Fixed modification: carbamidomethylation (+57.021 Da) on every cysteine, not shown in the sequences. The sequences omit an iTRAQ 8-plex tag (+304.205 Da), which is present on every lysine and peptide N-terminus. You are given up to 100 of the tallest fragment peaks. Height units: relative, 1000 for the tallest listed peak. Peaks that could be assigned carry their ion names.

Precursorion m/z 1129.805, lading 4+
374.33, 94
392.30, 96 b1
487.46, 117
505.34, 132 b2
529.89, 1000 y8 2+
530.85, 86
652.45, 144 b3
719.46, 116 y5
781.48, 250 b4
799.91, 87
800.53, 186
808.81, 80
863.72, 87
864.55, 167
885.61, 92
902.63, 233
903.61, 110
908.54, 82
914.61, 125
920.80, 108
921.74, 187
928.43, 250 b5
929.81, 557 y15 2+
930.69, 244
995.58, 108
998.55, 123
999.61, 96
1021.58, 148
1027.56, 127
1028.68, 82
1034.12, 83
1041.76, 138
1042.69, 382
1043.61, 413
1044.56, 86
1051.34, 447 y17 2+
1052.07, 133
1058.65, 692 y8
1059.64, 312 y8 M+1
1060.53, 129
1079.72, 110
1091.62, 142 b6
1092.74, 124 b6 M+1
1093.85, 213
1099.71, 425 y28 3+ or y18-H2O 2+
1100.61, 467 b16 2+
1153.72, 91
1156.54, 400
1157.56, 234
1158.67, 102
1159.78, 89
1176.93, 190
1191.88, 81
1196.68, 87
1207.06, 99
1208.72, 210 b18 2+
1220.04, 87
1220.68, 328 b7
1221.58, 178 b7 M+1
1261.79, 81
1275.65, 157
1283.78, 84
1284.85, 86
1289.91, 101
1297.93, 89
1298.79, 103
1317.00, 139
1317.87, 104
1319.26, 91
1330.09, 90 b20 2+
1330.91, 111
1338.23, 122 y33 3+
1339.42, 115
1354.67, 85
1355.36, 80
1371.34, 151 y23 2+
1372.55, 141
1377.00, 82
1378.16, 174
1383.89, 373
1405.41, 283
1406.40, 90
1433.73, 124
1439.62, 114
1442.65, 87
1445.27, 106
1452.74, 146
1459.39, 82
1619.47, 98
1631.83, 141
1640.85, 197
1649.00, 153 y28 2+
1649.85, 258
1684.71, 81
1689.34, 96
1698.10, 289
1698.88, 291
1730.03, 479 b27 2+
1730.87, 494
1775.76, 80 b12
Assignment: SIFEM(ox)YEPSELESSHLTDQDNEIRATDLPERFQLR (prob. 98%)
Mods: oxidation on M5
Calculated mass: 4515.1807 Da
Intensity explained: 39%
Bonds covered: 13 of 34
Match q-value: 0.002
Measured neutral mass: 4515.191 Da
Order not fixed by the main ion series: P8-E12, S13-L16, T17-D18, Q19-D20, N21-D27, L28-E30, R31-R35

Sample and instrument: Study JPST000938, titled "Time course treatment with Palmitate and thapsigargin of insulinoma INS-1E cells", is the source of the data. Source organism: Rattus rattus. Conditions of this sample: material: INS-1E insulinoma cells; strain: INS-1E. The enzyme used for digestion was trypsin. Spectra were recorded on LTQ Orbitrap Velos using CID fragmentation. MS2 resolution: low (0.5 m/z tolerance).